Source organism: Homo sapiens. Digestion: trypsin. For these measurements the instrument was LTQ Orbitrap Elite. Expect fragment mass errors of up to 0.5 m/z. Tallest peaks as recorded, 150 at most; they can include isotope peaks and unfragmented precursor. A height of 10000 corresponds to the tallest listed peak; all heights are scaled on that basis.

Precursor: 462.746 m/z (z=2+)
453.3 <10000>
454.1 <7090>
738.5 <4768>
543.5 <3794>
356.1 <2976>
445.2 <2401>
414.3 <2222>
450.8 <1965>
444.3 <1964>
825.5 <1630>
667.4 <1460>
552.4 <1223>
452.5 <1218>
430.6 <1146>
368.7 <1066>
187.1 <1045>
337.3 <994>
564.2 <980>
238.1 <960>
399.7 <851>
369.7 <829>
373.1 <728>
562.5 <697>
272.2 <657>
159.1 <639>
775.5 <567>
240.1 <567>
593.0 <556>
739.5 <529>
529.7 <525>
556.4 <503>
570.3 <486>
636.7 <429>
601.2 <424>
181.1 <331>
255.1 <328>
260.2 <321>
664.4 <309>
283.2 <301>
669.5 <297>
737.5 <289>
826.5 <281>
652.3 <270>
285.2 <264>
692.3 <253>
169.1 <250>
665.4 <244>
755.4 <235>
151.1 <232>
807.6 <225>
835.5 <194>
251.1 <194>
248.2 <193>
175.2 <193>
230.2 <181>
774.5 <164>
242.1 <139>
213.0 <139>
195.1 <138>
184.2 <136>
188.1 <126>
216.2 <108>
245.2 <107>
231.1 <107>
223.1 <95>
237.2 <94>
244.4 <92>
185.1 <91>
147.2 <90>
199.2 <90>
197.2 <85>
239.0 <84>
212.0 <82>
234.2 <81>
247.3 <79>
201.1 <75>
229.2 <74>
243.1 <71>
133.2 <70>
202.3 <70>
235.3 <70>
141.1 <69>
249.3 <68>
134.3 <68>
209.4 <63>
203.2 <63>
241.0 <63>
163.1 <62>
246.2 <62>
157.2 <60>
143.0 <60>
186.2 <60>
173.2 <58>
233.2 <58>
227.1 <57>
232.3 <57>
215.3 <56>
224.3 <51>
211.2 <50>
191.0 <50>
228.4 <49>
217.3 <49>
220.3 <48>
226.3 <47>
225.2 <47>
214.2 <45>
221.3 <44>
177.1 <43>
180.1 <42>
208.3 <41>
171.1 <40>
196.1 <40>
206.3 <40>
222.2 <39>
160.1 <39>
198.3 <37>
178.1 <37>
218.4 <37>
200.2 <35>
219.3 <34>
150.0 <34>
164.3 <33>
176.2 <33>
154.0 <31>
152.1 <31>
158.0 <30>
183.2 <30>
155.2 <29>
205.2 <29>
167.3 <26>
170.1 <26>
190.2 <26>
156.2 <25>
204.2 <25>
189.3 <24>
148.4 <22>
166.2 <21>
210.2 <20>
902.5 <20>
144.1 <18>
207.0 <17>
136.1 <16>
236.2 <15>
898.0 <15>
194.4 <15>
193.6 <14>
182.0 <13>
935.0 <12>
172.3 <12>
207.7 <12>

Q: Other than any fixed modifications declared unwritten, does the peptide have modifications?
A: Yes; a heavy SILAC label on R9.

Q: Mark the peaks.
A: a2 = 159.1 | b2-18 = 169.1 | y1 = 181.1 | b2 = 187.1 | y2 = 238.1 | b3-18 = 240.1 | y3 = 337.3 | b4 = 373.1 | precursor-18^2 = 453.3 | y5 = 552.4 | b6-18 = 570.3 | y6 = 667.4 | y7 = 738.5 | y7 isotope = 739.5 | y8 = 825.5 | y8 isotope = 826.5

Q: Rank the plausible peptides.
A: VSADNTVGR[+6.0201]
Confidence in the match: near certain

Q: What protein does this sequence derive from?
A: Eukaryotic translation initiation factor 3 subunit F (EIF3F, O00303), residues 298 to 306.

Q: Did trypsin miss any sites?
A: Missed sites: 0.

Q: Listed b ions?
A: b2 and b4.